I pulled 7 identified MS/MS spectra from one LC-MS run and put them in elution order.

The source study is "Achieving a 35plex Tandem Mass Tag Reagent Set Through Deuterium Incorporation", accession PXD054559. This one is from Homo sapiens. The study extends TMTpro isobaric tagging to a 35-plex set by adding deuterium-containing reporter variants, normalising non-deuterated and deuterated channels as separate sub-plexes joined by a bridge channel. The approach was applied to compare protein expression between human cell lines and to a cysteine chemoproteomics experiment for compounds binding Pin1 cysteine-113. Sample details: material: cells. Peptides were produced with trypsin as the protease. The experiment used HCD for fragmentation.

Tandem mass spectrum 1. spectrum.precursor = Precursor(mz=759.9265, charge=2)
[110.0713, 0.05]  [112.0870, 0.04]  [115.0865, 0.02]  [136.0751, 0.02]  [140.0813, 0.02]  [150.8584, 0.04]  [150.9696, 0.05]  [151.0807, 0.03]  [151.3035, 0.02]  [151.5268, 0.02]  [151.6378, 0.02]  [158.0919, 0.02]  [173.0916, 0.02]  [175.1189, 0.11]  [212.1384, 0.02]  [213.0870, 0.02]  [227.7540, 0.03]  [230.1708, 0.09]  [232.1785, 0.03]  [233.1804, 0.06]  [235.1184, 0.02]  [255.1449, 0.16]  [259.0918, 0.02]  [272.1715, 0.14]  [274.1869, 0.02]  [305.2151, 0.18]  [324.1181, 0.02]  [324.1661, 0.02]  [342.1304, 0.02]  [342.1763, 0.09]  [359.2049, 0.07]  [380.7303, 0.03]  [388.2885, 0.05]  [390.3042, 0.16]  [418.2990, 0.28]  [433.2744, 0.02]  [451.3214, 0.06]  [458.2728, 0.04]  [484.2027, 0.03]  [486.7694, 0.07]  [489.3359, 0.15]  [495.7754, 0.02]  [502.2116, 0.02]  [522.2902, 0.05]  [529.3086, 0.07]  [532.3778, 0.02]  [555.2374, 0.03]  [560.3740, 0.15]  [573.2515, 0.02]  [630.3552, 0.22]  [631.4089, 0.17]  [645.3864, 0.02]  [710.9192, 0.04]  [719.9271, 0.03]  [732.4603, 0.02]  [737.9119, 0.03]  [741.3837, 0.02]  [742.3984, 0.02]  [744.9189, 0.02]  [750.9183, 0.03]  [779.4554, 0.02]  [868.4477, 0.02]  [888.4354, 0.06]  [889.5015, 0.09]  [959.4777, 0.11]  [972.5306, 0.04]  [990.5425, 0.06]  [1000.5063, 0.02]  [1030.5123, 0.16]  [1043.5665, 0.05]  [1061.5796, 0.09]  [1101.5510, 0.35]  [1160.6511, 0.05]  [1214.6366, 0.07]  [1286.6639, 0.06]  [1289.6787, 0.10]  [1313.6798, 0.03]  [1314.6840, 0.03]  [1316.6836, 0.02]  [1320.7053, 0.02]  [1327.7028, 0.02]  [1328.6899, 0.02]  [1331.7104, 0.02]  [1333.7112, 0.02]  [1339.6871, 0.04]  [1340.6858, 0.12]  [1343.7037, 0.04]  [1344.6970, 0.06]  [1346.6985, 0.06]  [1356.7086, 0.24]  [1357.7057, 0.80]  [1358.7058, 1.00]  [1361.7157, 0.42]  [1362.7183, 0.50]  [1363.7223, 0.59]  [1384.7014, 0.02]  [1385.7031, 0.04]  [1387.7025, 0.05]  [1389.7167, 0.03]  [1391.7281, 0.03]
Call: [TMTpro]-LAAAEETAVSPR
ID confidence: confident, 99%
Other possibilities: none found
Cleavages seen: 10 of 11; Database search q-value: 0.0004; Taxon: Homo sapiens; Observed mass: 1517.838 Da
Peak assignments: 112.0870 R-17 immonium | 158.0919 y1-17 | 175.1189 y1 | 255.1449 y2-17 | 272.1715 y2 | 305.2151 intact tag | 342.1763 y3-17 | 359.2049 y3 | 390.3042 a1 | 418.2990 b1 | 458.2728 y4 | 489.3359 b2 | 529.3086 y5 | 532.3778 a3 | 560.3740 b3 | 630.3552 y6 | 631.4089 b4 | 741.3837 y7-18 | 750.9183 prec-18^2 | 888.4354 y8 | 889.5015 b6 | 959.4777 y9 | 972.5306 b7-18 | 990.5425 b7 | 1030.5123 y10 | 1043.5665 b8-18 | 1061.5796 b8 | 1101.5510 y11 | 1160.6511 b9

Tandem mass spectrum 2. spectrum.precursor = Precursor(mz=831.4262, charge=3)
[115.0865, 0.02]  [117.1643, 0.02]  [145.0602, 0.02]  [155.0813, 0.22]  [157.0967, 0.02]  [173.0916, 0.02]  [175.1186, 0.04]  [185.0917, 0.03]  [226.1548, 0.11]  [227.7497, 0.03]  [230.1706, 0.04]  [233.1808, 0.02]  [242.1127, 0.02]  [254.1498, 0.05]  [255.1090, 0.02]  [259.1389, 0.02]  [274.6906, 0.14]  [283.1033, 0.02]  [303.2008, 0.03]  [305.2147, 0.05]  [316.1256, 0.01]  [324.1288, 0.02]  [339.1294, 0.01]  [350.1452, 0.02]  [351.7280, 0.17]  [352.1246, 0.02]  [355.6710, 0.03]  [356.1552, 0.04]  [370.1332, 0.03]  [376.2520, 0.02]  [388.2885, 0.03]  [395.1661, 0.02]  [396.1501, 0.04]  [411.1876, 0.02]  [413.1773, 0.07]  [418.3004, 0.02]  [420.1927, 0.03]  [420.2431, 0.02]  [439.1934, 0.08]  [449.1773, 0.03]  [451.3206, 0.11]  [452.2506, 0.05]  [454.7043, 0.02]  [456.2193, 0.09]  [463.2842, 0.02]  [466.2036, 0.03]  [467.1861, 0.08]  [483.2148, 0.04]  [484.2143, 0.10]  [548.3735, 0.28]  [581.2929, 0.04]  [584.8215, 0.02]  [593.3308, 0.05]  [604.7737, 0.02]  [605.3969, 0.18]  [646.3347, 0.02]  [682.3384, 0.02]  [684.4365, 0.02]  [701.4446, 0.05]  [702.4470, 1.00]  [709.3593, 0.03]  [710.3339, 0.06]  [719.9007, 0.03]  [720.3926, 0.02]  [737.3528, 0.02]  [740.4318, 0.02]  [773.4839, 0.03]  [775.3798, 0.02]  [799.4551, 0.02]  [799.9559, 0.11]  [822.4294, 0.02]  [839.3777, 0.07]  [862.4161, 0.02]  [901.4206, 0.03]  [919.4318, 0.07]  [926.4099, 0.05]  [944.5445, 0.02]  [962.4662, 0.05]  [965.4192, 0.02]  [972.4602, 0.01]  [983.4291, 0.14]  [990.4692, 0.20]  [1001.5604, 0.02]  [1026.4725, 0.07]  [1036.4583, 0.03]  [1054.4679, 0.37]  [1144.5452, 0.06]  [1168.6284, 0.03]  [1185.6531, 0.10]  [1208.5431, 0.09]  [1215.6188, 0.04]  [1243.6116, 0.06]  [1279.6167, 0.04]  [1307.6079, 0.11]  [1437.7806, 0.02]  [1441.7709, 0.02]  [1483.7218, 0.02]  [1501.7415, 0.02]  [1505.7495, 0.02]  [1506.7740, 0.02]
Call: [TMTpro]-M[Oxidation]EEESGAPGVPSGNGAPGPK[TMTpro]
ID confidence: confident, 99%
Other possibilities: none found
Cleavages seen: 16 of 19; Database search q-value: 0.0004; Taxon: Homo sapiens; Observed mass: 2491.257 Da
Peak assignments: 145.0602 SG internal | 155.0813 PG internal | 157.0967 GV internal | 185.0917 PS internal | 242.1127 PSG internal | 254.1498 PGV internal | 274.6906 y2^2 | 303.2008 y3^2 | 305.2147 intact tag | 316.1256 SGNG internal | 351.7280 y4^2 | 356.1552 PSGN internal | 413.1773 PSGNG internal | 451.3206 y1 | 452.2506 b1 | 484.2143 PSGNGA internal | 548.3735 y2 | 581.2929 b2 | 584.8215 y10-17^2 | 593.3308 y10^2 | 605.3969 y3 | 646.3347 b3-64 | 682.3384 a3 | 684.4365 y4-18 | 702.4470 y4 | 710.3339 b3 | 719.9007 y13^2 | 773.4839 y5 | 775.3798 b4-64 | 839.3777 b4 | 862.4161 b5-64 | 919.4318 b6-64 | 926.4099 b5 | 944.5445 y7 | 965.4192 b6-18 | 983.4291 b6 | 990.4692 b7-64 | 1001.5604 y8 | 1026.4725 a7 | 1036.4583 b7-18 | 1054.4679 b7 | 1144.5452 b9-64 | 1168.6284 y10-17 | 1185.6531 y10 | 1208.5431 b9 | 1243.6116 b10-64 | 1279.6167 a10 | 1307.6079 b10

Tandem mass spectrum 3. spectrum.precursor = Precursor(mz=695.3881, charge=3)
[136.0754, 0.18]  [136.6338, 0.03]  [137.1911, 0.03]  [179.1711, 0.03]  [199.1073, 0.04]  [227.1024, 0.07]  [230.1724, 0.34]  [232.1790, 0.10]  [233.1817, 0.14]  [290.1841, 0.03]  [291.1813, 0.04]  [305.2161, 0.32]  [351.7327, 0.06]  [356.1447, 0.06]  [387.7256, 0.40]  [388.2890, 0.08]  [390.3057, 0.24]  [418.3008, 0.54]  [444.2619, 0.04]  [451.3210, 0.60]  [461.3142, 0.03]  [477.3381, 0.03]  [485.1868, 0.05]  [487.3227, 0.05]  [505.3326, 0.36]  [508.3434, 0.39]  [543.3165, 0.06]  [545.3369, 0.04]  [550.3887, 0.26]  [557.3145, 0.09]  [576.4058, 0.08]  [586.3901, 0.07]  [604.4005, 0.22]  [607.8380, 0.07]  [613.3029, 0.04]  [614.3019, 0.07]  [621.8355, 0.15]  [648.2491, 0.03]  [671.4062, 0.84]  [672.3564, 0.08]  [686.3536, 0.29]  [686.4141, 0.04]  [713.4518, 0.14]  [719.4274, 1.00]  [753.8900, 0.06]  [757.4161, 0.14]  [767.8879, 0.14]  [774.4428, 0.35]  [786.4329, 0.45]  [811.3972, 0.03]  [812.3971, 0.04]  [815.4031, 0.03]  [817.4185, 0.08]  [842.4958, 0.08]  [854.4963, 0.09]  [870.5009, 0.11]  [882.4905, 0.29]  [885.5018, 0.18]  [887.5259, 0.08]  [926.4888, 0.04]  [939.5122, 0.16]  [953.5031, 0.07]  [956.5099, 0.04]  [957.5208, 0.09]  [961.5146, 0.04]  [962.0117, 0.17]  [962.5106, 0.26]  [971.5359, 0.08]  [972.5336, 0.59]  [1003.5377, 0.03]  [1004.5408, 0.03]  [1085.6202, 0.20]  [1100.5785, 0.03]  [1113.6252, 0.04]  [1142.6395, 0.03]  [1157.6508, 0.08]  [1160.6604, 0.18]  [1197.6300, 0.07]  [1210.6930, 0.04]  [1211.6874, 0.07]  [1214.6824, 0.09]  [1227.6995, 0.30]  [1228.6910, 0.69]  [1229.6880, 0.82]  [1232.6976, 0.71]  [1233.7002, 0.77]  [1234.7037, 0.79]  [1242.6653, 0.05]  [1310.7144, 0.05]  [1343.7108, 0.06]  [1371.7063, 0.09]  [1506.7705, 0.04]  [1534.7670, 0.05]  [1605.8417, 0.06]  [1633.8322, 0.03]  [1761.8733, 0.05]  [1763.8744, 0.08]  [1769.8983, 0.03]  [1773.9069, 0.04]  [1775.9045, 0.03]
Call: [TMTpro]-RTPDLPEEEYVK[TMTpro]
ID confidence: confident, 99%
Other possibilities: none found
Cleavages seen: 9 of 11; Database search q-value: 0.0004; Taxon: Homo sapiens; Observed mass: 2083.142 Da
Peak assignments: 136.0754 Y immonium | 305.2161 intact tag | 356.1447 PEE internal | 387.7256 b4^2 | 444.2619 b5^2 | 451.3210 y1 | 461.3142 b1 | 485.1868 PEEE internal | 545.3369 b2-17 | 550.3887 y2 | 557.3145 b7^2 | 621.8355 b8^2 | 648.2491 PEEEY internal | 686.3536 b9^2 | 713.4518 y3 | 757.4161 b4-17 | 767.8879 b10^2 | 774.4428 b4 | 817.4185 b11^2 | 842.4958 y4 | 870.5009 b5-17 | 887.5259 b5 | 971.5359 y5 | 1085.6202 a7 | 1100.5785 y6 | 1113.6252 b7 | 1197.6300 y7 | 1242.6653 b8 | 1310.7144 y8 | 1343.7108 a9 | 1371.7063 b9 | 1506.7705 a10 | 1534.7670 b10 | 1605.8417 y11-18 | 1633.8322 b11

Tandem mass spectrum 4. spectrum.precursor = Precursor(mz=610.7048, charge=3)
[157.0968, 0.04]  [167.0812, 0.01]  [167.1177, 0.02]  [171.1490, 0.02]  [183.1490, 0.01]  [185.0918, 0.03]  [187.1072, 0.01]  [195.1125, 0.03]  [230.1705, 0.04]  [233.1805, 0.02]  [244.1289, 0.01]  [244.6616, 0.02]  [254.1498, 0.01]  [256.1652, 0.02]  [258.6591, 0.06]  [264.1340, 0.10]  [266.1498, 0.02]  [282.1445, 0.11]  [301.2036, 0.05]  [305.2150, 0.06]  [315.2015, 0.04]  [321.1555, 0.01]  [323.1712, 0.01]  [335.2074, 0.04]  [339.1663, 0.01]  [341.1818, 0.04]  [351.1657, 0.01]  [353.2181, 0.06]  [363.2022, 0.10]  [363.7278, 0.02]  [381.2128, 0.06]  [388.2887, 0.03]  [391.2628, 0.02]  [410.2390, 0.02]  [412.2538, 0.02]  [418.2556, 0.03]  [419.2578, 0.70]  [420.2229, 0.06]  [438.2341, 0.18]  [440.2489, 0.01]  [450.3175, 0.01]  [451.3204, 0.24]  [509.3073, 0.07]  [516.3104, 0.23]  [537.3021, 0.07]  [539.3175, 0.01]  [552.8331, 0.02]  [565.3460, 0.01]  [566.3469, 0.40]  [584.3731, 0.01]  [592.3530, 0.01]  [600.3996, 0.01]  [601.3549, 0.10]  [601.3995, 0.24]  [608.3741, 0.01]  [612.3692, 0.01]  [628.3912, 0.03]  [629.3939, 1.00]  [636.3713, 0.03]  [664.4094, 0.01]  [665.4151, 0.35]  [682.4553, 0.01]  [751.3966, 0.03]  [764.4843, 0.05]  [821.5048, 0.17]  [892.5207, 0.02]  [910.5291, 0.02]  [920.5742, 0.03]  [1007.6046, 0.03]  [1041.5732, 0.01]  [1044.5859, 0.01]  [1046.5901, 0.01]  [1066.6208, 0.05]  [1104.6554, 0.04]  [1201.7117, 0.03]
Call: [TMTpro]-NPLPPSVGVVDK[TMTpro]
ID confidence: confident, 99%
Other possibilities: none found
Cleavages seen: 11 of 11; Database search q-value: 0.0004; Taxon: Homo sapiens; Observed mass: 1829.093 Da
Peak assignments: 157.0968 VG internal | 167.0812 PS-18 internal | 167.1177 PP-28 internal | 185.0918 PS internal | 187.1072 SV internal | 195.1125 PP internal | 244.1289 SVG internal | 256.1652 VGV internal | 264.1340 PPS-18 internal | 282.1445 PPS internal | 305.2150 intact tag | 341.1818 PSVG internal | 381.2128 PPSV internal | 391.2628 a1 | 419.2578 b1 | 438.2341 PPSVG internal | 440.2489 PSVGV internal | 451.3204 y1 | 516.3104 b2 | 537.3021 PPSVGV internal | 539.3175 PSVGVV internal | 552.8331 y8^2 | 566.3469 y2 | 592.3530 y9-18^2 | 601.3549 y9^2 | 601.3995 a3 | 612.3692 b3-17 | 629.3939 b3 | 665.4151 y3 | 764.4843 y4 | 821.5048 y5 | 892.5207 b6-18 | 910.5291 b6 | 920.5742 y6 | 1007.6046 y7 | 1066.6208 b8 | 1104.6554 y8 | 1201.7117 y9

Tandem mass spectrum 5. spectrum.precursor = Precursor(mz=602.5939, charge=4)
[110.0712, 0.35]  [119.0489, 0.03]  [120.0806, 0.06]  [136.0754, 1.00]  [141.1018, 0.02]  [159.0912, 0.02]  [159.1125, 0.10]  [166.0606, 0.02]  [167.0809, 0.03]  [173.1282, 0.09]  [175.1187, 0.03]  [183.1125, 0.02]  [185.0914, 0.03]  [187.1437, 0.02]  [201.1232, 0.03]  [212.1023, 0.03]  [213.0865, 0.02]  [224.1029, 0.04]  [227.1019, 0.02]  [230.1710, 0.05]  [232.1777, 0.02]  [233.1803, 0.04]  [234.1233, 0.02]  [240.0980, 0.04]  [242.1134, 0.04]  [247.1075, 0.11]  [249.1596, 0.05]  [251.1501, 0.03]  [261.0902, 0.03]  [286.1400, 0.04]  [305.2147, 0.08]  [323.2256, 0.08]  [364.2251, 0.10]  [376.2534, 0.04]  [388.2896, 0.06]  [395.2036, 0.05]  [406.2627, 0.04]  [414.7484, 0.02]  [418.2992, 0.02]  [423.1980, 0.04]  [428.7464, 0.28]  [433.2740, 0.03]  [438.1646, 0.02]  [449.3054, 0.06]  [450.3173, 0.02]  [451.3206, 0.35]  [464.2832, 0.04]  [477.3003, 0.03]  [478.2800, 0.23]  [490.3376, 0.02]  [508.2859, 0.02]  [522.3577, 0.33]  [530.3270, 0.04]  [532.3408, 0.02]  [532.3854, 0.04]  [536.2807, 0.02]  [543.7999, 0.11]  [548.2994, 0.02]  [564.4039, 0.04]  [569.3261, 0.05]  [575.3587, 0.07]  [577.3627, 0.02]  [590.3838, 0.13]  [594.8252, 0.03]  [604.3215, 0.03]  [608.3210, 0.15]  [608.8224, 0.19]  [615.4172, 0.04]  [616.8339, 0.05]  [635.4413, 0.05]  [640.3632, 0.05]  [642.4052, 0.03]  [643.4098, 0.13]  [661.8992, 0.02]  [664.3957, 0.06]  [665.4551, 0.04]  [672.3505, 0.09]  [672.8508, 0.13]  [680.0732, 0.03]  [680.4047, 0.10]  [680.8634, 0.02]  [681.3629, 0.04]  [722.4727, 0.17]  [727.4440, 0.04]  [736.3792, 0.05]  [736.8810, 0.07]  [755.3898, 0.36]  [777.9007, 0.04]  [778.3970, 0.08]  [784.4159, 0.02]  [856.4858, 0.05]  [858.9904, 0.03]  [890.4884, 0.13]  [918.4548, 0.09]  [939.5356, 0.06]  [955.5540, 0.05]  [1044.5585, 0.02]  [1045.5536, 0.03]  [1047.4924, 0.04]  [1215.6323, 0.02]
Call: [TMTpro]-TAIHEVMEQQTISIAK[TMTpro]
ID confidence: confident, 99%
Other possibilities: none found
Cleavages seen: 14 of 15; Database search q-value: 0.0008; Taxon: Homo sapiens; Observed mass: 2406.346 Da
Peak assignments: 110.0712 H immonium | 305.2147 intact tag | 364.2251 b4^2 | 406.2627 b1 | 428.7464 b5^2 | 449.3054 a2 | 451.3206 y1 | 477.3003 b2 | 478.2800 b6^2 | 522.3577 y2 | 543.7999 b7^2 | 590.3838 b3 | 608.3210 b8^2 | 608.8224 b8^2+i | 635.4413 y3 | 672.3505 b9^2 | 672.8508 b9^2+i | 722.4727 y4 | 727.4440 b4 | 736.3792 b10^2 | 736.8810 b10^2+i | 777.9007 b11-18^2 | 778.3970 b11-17^2 | 856.4858 b5 | 955.5540 b6 | 1215.6323 b8

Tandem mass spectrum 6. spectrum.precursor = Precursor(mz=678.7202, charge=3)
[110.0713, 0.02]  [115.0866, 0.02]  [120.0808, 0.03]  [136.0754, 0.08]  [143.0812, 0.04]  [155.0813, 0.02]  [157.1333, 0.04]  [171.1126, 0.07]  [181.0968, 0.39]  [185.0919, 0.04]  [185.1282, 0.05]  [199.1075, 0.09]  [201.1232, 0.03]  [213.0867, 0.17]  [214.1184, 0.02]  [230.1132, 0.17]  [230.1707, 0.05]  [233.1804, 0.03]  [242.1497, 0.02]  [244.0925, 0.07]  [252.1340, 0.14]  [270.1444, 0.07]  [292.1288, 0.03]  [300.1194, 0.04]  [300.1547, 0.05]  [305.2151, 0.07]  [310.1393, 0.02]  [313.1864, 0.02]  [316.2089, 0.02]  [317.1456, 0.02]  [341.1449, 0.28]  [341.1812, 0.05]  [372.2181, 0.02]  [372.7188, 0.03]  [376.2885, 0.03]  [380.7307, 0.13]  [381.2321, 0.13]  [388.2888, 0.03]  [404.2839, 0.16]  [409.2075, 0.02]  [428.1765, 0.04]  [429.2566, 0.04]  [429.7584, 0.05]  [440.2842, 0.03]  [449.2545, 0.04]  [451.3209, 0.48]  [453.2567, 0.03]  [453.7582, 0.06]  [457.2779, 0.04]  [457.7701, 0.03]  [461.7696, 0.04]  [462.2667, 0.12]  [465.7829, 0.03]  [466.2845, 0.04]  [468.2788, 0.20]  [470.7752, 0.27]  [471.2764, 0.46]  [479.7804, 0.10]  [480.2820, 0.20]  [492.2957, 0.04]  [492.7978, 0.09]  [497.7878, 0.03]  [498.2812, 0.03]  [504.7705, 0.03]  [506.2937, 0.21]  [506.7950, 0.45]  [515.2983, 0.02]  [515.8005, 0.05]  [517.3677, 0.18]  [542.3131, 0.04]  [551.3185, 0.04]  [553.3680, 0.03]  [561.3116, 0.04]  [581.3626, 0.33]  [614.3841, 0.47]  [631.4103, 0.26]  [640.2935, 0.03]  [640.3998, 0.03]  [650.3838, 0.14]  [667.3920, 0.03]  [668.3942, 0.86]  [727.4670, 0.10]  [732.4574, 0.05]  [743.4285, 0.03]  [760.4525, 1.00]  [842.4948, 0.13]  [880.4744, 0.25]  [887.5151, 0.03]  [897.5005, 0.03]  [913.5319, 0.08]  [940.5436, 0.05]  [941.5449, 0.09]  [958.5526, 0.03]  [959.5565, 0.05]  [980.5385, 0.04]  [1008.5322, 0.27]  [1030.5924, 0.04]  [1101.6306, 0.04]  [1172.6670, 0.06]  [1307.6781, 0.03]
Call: [TMTpro]-YISPDQLADLYK[TMTpro]
ID confidence: confident, 99%
Other possibilities: none found
Cleavages seen: 10 of 11; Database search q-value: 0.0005; Taxon: Homo sapiens; Observed mass: 2033.139 Da
Peak assignments: 136.0754 Y immonium | 300.1194 SPD internal | 300.1547 LAD internal | 305.2151 intact tag | 313.1864 QLA internal | 341.1449 PDQ internal | 428.1765 SPDQ internal | 440.2842 a1 | 451.3209 y1 | 468.2788 b1 | 553.3680 a2 | 581.3626 b2 | 614.3841 y2 | 640.2935 PDQLAD internal | 640.3998 a3 | 650.3838 b3-18 | 668.3942 b3 | 727.4670 y3 | 842.4948 y4 | 880.4744 b5 | 913.5319 y5 | 980.5385 a6 | 1008.5322 b6 | 1307.6781 b9

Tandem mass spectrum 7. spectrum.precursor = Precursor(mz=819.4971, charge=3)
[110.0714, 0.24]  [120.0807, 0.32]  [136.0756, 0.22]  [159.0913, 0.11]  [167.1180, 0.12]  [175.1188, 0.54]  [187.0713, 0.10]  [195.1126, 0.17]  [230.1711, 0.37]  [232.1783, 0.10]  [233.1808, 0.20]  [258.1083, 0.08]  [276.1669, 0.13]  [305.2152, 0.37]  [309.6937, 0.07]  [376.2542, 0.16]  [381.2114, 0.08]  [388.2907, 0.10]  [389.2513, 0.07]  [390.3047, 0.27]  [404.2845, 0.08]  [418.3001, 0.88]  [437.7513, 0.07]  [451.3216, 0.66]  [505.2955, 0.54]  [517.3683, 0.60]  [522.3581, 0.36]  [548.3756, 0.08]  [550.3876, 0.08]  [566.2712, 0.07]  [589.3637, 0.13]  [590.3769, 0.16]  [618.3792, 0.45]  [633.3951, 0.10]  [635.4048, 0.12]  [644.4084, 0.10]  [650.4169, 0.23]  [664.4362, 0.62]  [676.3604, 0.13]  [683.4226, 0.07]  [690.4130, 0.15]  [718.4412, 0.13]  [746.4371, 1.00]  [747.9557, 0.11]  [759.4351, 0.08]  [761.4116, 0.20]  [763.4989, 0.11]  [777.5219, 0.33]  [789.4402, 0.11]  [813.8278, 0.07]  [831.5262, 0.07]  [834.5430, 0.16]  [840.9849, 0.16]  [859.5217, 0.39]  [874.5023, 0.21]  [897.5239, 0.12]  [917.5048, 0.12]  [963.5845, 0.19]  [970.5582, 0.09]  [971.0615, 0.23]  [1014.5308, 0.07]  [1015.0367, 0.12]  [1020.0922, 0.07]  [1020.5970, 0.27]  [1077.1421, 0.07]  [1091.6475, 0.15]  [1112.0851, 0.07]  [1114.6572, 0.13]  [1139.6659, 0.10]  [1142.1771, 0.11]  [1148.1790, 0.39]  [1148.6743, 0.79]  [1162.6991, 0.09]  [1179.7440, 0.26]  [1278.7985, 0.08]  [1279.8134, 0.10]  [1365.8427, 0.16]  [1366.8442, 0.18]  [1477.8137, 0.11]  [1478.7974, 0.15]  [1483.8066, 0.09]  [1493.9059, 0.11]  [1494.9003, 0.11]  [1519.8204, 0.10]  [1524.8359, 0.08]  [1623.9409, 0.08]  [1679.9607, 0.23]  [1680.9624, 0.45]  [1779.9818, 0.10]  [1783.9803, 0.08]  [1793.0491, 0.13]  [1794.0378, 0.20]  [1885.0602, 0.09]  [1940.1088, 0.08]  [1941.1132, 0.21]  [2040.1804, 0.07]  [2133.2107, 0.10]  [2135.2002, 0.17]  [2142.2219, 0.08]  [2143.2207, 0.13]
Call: [TMTpro]-LVFLGEQSVGK[TMTpro]TSLITR
ID confidence: confident, 99%
Other possibilities: none found
Cleavages seen: 14 of 16; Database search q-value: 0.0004; Observed mass: 2455.469 Da
Peak assignments: 120.0807 F immonium | 175.1188 y1 | 276.1669 y2 | 305.2152 intact tag | 389.2513 y3 | 390.3047 a1 | 418.3001 b1 | 517.3683 b2 | 589.3637 y5 | 590.3769 y8^2 | 664.4362 b3 | 683.4226 y10^2 | 690.4130 y6 | 777.5219 b4 | 813.8278 prec-17^3 | 834.5430 b5 | 963.5845 b6 | 970.5582 y15^2 | 1020.0922 y16^2 | 1091.6475 b7 | 1162.6991 y8-17 | 1179.7440 y8 | 1278.7985 y9 | 1365.8427 y10 | 1366.8442 y10+i | 1493.9059 y11 | 1494.9003 y11+i | 1679.9607 y13 | 1680.9624 y13+i | 1793.0491 y14 | 1794.0378 y14+i | 1940.1088 y15